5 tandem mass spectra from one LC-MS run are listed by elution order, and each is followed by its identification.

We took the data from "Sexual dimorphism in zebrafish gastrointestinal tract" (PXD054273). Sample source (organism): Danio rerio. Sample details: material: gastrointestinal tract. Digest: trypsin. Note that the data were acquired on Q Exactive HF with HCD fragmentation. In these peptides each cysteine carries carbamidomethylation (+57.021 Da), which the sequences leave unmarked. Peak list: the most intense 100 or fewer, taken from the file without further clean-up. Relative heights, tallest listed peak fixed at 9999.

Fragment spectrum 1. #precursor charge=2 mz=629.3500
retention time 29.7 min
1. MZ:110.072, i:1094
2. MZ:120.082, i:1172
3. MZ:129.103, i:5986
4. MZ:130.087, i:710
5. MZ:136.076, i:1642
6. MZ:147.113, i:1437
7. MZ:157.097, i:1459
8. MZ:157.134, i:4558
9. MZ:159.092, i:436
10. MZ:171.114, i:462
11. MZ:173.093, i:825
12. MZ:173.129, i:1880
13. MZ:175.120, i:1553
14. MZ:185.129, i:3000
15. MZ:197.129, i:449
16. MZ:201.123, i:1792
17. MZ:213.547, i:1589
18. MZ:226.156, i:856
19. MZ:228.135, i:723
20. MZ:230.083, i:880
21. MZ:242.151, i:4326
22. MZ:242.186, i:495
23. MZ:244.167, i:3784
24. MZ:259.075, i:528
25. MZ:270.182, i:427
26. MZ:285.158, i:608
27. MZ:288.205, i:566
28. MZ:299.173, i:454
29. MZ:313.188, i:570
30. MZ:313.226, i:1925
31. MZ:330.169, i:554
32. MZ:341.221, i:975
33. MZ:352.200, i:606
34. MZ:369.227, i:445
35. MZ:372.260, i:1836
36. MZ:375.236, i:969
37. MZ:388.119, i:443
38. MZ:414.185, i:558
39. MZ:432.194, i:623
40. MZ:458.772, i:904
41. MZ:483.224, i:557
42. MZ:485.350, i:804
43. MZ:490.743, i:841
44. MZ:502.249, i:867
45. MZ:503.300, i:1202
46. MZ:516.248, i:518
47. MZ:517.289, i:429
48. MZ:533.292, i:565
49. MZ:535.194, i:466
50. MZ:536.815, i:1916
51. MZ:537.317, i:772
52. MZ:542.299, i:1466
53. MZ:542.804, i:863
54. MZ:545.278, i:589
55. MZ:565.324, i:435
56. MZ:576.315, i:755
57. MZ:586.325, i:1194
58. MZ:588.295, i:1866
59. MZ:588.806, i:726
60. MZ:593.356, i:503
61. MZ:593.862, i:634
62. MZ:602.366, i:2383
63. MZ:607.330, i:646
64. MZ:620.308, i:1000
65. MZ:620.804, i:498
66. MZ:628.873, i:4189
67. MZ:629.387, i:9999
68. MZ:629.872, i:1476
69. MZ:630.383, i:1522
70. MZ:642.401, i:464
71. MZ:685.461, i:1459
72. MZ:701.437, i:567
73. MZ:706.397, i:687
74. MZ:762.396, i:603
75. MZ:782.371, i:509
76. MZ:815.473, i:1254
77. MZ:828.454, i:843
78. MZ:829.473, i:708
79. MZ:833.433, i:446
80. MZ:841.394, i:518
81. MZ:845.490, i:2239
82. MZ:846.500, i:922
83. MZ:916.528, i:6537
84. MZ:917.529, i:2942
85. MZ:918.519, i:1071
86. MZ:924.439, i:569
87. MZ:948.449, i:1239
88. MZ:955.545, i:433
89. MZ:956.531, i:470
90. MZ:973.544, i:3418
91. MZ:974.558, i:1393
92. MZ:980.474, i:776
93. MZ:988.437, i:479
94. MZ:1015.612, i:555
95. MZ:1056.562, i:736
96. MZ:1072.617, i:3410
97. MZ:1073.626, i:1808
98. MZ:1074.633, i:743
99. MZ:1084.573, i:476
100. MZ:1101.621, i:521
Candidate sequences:
- GVQGTNVVQSLR | almost certain
PTMs: none
Molecular formula: C52H92N18O18
Matched intensity: 27%
Bond coverage: 10 of 11
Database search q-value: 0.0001
Protein's organism: Danio rerio
Observed mass: 1256.685 Da
Peaks accounted for:
- 129.103: a2
- 157.097: b2
- 175.120: y1
- 285.158: b3
- 288.205: y2
- 313.188: int NVV
- 375.236: y3
- 458.772: y8++
- 503.300: y4
- 542.299: y10-H2O++
- 542.804: y10-H2O++ isotope
- 602.366: y5
- 701.437: y6
- 815.473: y7
- 916.528: y8
- 917.529: y8 isotope
- 955.545: y9-H2O
- 956.531: y9-NH3
- 973.544: y9
- 1084.573: y10-NH3
- 1101.621: y10

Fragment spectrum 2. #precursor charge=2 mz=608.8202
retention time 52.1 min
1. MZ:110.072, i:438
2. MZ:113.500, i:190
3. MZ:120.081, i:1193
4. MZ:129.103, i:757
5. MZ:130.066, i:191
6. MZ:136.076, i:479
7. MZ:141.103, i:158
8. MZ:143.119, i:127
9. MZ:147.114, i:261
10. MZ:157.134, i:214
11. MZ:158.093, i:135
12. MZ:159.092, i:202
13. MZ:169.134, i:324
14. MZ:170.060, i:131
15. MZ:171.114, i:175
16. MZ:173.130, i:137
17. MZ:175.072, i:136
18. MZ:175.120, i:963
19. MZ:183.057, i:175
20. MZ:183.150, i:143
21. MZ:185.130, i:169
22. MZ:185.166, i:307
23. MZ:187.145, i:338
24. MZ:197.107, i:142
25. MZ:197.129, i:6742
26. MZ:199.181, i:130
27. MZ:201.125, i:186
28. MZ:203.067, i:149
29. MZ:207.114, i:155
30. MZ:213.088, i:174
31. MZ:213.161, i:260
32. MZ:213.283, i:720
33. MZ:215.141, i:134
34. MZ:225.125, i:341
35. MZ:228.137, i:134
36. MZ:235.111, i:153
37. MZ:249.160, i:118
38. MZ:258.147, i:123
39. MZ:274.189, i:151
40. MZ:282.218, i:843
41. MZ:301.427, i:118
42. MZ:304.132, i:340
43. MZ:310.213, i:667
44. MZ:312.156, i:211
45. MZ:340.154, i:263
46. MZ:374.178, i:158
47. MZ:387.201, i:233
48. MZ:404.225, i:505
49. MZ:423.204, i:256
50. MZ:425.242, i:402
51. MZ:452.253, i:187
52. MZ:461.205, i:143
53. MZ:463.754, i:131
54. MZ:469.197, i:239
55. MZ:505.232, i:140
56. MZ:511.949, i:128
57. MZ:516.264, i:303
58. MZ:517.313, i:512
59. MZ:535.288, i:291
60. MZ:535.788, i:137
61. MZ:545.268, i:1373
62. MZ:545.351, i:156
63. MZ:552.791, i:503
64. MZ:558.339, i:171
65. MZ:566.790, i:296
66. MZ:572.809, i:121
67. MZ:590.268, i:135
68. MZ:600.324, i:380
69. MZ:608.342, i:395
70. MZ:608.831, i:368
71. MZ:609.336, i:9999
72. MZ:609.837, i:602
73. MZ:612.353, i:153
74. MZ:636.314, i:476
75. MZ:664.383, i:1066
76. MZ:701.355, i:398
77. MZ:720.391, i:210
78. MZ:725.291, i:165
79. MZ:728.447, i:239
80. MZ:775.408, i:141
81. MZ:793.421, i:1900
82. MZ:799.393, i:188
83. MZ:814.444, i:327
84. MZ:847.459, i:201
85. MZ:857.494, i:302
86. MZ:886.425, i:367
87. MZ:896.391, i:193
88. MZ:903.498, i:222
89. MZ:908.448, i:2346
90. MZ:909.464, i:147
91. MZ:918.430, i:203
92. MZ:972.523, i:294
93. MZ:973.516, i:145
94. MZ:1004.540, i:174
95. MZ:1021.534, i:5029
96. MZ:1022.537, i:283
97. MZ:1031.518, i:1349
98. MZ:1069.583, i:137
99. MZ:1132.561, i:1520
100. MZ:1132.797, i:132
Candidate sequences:
- FPDEGLANVVR | highly likely
PTMs: none
Molecular formula: C54H85N15O17
Matched intensity: 7%
Bond coverage: 7 of 10
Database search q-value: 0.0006
Protein's organism: Danio rerio
Observed mass: 1215.626 Da
Peaks accounted for:
- 120.081: imm. F
- 158.093: y1-NH3
- 175.120: y1
- 274.189: y2
- 535.288: y10++
- 535.788: y10++ isotope
- 558.339: y5
- 728.447: y7
- 857.494: y8
- 972.523: y9
- 1069.583: y10

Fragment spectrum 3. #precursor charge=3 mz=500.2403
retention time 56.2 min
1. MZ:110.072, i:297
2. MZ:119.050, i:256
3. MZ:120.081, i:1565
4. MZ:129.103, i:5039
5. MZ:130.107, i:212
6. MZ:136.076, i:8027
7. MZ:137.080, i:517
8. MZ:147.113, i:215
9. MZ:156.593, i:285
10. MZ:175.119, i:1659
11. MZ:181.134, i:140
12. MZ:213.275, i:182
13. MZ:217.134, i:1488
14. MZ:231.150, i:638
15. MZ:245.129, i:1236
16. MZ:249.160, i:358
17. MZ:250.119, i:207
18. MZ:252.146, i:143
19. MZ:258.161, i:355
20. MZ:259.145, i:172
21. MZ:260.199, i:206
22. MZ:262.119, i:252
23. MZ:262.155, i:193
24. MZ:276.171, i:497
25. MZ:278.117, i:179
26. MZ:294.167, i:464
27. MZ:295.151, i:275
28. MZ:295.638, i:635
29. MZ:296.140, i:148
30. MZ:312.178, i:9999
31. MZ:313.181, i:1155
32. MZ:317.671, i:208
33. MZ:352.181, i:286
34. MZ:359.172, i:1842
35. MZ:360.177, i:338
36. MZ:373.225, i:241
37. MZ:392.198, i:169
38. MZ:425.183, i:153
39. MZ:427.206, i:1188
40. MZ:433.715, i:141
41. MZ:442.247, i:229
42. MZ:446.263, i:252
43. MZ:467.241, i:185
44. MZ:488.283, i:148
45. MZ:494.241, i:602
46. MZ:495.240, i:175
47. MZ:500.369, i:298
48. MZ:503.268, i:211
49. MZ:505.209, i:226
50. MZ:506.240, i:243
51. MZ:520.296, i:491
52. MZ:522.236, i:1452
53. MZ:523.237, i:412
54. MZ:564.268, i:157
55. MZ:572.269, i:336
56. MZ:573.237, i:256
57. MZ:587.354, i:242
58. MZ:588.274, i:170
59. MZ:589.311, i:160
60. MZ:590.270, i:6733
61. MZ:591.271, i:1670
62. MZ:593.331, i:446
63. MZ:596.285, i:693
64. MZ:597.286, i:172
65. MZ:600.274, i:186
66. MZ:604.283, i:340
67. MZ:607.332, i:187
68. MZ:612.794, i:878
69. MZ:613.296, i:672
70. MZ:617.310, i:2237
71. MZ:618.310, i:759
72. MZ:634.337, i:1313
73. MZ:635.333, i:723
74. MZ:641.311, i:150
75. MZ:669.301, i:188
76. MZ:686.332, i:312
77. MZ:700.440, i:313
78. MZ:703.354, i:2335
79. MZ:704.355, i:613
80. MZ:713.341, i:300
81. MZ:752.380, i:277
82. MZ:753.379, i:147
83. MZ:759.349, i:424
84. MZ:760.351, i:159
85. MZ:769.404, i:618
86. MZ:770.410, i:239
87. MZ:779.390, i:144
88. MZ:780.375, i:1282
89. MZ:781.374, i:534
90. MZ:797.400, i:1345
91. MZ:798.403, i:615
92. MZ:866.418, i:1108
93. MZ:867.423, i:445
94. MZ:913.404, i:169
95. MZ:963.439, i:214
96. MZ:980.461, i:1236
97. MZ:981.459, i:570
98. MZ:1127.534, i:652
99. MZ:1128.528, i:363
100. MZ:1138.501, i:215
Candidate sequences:
- RYFEYM[+15.9949]FGELK | almost certain
PTMs: oxidation on M6
Molecular formula: C71H99N15O19S
Matched intensity: 32%
Bond coverage: 8 of 10
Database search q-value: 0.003
Protein's organism: Danio rerio
Observed mass: 1497.699 Da
Peaks accounted for:
- 120.081: imm. F
- 129.103: y1-H2O
- 130.107: y1-H2O isotope
- 136.076: imm. Y
- 137.080: imm. Y isotope
- 147.113: y1
- 260.199: y2
- 446.263: y4
- 467.241: b3
- 494.241: p-H2O+++
- 590.270: y9++
- 593.331: y5
- 596.285: b4
- 597.286: b4 isotope
- 759.349: b5
- 760.351: b5 isotope
Likely interfering peptide: KFPFNYIYDHR [z=3] - y1 175.119, b2 276.171, y2 312.178, b3 373.225, y3 427.206, b4 520.296, b5 634.337, y5 703.354, b6 797.400, y6 866.418, y7 980.461, y8 1127.534

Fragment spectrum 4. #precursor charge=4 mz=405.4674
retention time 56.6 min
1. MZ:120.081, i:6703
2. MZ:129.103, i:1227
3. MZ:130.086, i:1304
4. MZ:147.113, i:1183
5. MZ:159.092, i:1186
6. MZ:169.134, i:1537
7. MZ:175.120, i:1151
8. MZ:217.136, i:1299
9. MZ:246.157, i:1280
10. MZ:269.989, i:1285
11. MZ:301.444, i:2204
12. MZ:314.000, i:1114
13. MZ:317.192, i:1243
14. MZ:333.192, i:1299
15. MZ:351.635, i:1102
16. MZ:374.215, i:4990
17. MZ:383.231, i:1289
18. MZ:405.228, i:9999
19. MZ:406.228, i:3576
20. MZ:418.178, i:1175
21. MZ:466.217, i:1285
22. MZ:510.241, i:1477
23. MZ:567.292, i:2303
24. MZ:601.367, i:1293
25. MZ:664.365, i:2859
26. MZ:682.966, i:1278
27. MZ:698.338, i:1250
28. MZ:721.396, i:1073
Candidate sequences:
- YHFYHSLALLGAAR | highly likely
PTMs: none
Molecular formula: C77H111N21O18
Matched intensity: 31%
Bond coverage: 6 of 13
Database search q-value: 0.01
Protein's organism: Danio rerio
Observed mass: 1617.840 Da
Peaks accounted for:
- 120.081: imm. F
- 175.120: y1
- 246.157: y2
- 317.192: y3
- 374.215: y4
- 418.178: b6++
- 510.241: b8++

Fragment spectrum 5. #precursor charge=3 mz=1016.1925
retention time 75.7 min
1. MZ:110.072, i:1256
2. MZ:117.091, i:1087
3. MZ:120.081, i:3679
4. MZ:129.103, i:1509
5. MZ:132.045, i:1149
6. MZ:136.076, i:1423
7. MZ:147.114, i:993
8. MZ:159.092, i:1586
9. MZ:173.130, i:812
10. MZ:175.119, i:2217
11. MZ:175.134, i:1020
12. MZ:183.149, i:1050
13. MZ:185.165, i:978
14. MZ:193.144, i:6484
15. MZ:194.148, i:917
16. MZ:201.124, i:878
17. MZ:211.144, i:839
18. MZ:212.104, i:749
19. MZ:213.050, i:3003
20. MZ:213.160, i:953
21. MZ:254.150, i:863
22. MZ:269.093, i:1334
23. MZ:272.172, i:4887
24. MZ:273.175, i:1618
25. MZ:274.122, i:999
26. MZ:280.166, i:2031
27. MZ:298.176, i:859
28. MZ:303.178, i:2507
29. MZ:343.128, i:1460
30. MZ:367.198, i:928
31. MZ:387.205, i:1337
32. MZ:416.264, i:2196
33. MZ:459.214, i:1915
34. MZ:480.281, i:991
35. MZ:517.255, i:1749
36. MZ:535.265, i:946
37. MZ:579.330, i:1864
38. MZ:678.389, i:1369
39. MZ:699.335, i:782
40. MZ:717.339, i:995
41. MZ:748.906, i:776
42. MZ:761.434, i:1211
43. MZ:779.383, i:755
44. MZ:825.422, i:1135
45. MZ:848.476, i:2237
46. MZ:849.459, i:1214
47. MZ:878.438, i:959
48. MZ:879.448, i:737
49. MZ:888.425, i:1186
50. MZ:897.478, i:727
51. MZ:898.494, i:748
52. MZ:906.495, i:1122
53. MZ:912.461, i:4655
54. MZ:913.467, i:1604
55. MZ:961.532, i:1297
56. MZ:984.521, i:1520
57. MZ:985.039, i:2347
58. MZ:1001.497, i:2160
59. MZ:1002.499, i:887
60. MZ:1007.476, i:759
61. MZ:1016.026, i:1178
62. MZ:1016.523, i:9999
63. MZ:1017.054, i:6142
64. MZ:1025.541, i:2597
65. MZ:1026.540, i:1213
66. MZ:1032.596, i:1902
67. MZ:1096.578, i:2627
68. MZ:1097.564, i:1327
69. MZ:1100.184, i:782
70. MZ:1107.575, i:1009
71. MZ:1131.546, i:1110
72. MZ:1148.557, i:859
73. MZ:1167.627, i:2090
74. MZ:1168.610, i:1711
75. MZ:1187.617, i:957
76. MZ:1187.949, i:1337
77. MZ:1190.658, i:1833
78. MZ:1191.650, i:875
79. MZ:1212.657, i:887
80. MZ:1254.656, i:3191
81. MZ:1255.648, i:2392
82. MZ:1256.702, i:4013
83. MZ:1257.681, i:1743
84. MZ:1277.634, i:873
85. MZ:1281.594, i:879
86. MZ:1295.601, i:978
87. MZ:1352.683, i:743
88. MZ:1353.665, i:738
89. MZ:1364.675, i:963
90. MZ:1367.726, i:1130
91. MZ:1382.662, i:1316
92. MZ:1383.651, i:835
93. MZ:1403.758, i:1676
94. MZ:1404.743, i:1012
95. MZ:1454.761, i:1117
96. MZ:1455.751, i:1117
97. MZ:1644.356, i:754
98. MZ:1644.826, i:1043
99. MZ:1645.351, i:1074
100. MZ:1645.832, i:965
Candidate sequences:
- ALSASSAEGNIFFSPLSISAALSM[+15.9949]VYLGAR | almost certain
PTMs: oxidation on M24
Molecular formula: C136H216N34O43S
Matched intensity: 35%
Bond coverage: 20 of 29
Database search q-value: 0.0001
Observed mass: 3045.556 Da
Peaks accounted for:
- 120.081: imm. F
- 136.076: imm. Y
- 175.119: y1
- 254.150: b3-H2O
- 280.166: int SPL-H2O
- 298.176: int SPL
- 303.178: y3
- 416.264: y4
- 517.255: b6
- 579.330: y5
- 678.389: y6
- 699.335: b8-H2O
- 717.339: b8
- 761.434: y7-CH4SO
- 825.422: y7
- 912.461: y8
- 913.467: y8 isotope
- 1001.497: b11
- 1002.499: b11 isotope
- 1025.541: y9
- 1026.540: y9 isotope
- 1096.578: y10
- 1131.546: b12-NH3
- 1148.557: b12
- 1167.627: y11
- 1190.658: y12-CH4SO
- 1254.656: y12
- 1277.634: b13-H2O
- 1295.601: b13
- 1352.683: y26++
- 1364.675: b14-H2O
- 1367.726: y13
- 1382.662: b14
- 1454.761: y14